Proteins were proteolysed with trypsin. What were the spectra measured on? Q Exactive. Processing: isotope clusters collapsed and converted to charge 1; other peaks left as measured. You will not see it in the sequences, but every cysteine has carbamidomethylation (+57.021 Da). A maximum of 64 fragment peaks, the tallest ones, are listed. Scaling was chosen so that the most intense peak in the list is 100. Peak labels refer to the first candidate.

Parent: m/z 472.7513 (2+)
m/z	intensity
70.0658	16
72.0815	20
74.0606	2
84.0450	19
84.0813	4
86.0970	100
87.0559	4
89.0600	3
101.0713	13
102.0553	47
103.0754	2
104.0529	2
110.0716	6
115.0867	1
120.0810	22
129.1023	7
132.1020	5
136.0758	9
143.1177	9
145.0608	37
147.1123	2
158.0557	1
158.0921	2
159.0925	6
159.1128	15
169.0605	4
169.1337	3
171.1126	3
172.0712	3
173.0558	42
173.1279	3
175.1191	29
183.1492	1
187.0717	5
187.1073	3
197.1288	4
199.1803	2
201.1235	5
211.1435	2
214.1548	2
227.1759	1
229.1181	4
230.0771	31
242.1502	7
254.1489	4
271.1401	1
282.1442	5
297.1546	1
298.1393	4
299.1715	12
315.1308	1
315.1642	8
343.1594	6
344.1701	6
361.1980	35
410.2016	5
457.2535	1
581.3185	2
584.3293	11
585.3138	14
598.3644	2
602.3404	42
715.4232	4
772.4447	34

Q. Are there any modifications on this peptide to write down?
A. Reportable modification: yes; carbamylation on the N-terminus.

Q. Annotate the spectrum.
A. 84.0450 = E-H2O immonium | 86.0970 = L/I immonium | 101.0713 = Q immonium | 102.0553 = E immonium | 143.1177 = int GL-CO | 145.0608 = a1 | 158.0921 = y1-NH3 | 159.0925 = W immonium | 171.1126 = int GL | 173.0558 = b1 | 175.1191 = y1 | 214.1548 = int LQ-CO | 230.0771 = b2 | 242.1502 = int LQ | 299.1715 = int GLQ | 315.1642 = a3 | 343.1594 = b3 | 344.1701 = y2-NH3 | 361.1980 = y2 | 457.2535 = y3-NH3 | 584.3293 = y4-H2O | 585.3138 = y4-NH3 | 602.3404 = y4 | 715.4232 = y5 | 772.4447 = y6

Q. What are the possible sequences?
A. [+43.0058]-EGLQIWR (prob. 90%)

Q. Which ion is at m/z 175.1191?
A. m/z 175.1191 corresponds to y1, i.e. the last residue (R), charge 1+.

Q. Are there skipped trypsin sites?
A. No site was missed.